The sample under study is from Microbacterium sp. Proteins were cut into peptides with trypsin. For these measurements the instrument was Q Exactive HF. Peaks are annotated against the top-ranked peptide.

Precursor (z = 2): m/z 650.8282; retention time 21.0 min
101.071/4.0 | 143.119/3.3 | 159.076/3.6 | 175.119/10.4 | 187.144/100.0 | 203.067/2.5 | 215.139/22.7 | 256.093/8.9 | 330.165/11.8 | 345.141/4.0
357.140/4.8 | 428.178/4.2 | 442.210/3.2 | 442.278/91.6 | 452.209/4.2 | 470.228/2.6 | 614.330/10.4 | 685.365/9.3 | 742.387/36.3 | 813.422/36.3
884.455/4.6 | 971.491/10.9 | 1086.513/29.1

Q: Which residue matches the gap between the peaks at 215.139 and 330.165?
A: The gap amounts to 115.026; the matching residue is aspartate (D) at residue mass 115.027.

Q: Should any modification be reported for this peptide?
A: No, none.

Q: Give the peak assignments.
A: 175.119 [y1]; 442.278 [y4]; 614.330 [y6]; 685.365 [y7]; 742.387 [y8]; 813.422 [y9]; 884.455 [y10]; 971.491 [y11]; 1086.513 [y12]; 215.139 [b2]; 330.165 [b3]; 470.228 [b5-H2O]; 187.144 [a2]; 159.076 [internal SA]; 203.067 [internal DS]; 345.141 [internal DSAA]

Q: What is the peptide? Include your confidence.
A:
1. TIDSAAGAGDPAVR (99%)

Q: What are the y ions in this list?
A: y1, y4, y6, y7, y8, y9, y10, y11 and y12.

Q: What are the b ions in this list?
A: b2 and b3.